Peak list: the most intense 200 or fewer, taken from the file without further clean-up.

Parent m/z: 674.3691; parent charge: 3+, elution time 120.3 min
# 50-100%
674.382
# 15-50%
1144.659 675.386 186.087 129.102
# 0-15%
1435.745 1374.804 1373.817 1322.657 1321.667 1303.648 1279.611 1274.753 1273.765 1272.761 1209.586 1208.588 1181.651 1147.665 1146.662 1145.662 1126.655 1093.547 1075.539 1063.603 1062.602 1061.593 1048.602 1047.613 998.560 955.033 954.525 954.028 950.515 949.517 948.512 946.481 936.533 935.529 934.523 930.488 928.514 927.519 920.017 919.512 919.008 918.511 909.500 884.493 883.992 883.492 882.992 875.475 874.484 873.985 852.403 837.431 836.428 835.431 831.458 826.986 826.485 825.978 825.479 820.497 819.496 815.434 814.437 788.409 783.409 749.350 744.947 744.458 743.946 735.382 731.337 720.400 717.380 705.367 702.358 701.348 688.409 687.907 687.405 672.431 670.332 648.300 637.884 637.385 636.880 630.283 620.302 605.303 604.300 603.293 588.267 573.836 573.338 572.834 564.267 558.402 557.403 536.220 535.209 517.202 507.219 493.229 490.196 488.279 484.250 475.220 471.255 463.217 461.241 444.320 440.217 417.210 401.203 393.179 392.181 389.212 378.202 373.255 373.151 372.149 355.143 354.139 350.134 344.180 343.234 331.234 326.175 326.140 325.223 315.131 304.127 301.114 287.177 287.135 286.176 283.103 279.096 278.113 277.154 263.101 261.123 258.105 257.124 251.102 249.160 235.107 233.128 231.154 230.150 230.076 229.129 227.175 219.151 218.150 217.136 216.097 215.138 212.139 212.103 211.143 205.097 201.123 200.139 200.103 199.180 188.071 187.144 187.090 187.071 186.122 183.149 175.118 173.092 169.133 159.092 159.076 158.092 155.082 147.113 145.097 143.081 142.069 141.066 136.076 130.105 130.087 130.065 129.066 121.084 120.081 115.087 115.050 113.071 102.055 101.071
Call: GGAADYLTKPLDFDLLLAK (99%)
Mods: none
Formula: C94H149N21O28
Intensity explained: 55%
Bonds covered: 17 of 18
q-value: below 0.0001
Neutral mass: 2020.085 Da
Order not shown by the fragments: none
Peak assignments:
* 101.071 = int(GA-28)
* 115.050 = b2
* 115.087 = int(AA-28)
* 120.081 = imm. F
* 121.084 = imm. F isotope
* 129.066 = int(GA)
* 129.102 = y1-18
* 130.087 = y1-17
* 130.105 = y1-18 isotope
* 136.076 = imm. Y
* 143.081 = int(AA)
* 147.113 = y1
* 158.092 = a3
* 159.076 = int(AD-28)
* 183.149 = int(PL-28)
* 186.087 = b3
* 187.071 = int(AD)
* 187.090 = b3 isotope
* 187.144 = int(LT-28)
* 199.180 = int(LL-28)
* 200.103 = int(GAA)
* 200.139 = y2-18
* 201.123 = y2-17
* 211.143 = int(PL)
* 212.139 = int(TK-18)
* 215.138 = int(LT)
* 218.150 = y2
* 219.151 = y2 isotope
* 227.175 = int(LL)
* 229.129 = a4
* 230.150 = int(TK)
* 231.154 = int(TK) isotope
* 235.107 = int(DF-28)
* 249.160 = int(YL-28)
* 251.102 = int(DY-28)
* 257.124 = b4
* 263.101 = int(DF)
* 277.154 = int(YL)
* 279.096 = int(DY)
* 315.131 = int(GAAD)
* 325.223 = int(LTK-18)
* 331.234 = y3
* 343.234 = int(LTK)
* 350.134 = int(ADY)
* 354.139 = b5-18
* 355.143 = b5-18 isotope
* 372.149 = b5
* 373.151 = b5 isotope
* 378.202 = int(YLT)
* 392.181 = int(DYL)
* 444.320 = y4
* 463.217 = int(ADYL)
* 493.229 = int(DYLT)
* 507.219 = a6
* 517.202 = b6-18
* 535.209 = b6
* 557.403 = y5
* 558.402 = y5 isotope
* 572.834 = y10^2+
* 573.338 = y10^2+ isotope
* 573.836 = y10^2+ 2nd isotope
* 588.267 = int(PLDFD)
* 620.302 = a7
* 630.283 = b7-18
* 636.880 = y11^2+
* 637.385 = y11^2+ isotope
* 637.884 = y11^2+ 2nd isotope
* 648.300 = b7
* 672.431 = y6
* 687.405 = y12^2+
* 687.907 = y12^2+ isotope
* 688.409 = y12^2+ 2nd isotope
* 701.348 = int(PLDFDL)
* 731.337 = b8-18
* 743.946 = y13^2+
* 749.350 = b8
* 819.496 = y7
* 820.497 = y7 isotope
* 825.479 = y14^2+
* 825.978 = y14^2+ isotope
* 826.485 = y14^2+ 2nd isotope
* 826.986 = y14^2+ 3rd isotope
* 873.985 = y15-18^2+
* 874.484 = y15-17^2+
* 882.992 = y15^2+
* 883.492 = y15^2+ isotope
* 883.992 = y15^2+ 2nd isotope
* 884.493 = y15^2+ 3rd isotope
* 909.500 = y16-18^2+
* 918.511 = y16^2+
* 919.008 = y16^2+ isotope
* 919.512 = y16^2+ 2nd isotope
* 920.017 = y16^2+ 3rd isotope
* 934.523 = y8
* 935.529 = y8 isotope
* 936.533 = y8 2nd isotope
* 954.028 = y17^2+
* 954.525 = y17^2+ isotope
* 955.033 = y17^2+ 2nd isotope
* 1047.613 = y9
* 1126.655 = y10-18
* 1144.659 = y10
* 1145.662 = y10 isotope
* 1146.662 = y10 2nd isotope
* 1147.665 = y10 3rd isotope
* 1272.761 = y11
* 1273.765 = y11 isotope
Probable second peptide in the scan: TAILLDAFLNQK (2+), giving b2 173.092, b3 286.176, y3 389.212, y6 720.400, y7 835.431, y8 948.512, y9 1061.593

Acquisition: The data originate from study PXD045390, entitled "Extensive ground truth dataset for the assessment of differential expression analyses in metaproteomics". Proteolysis was carried out with trypsin. Acquisition details: instrument Orbitrap Exploris 480, fragmentation HCD.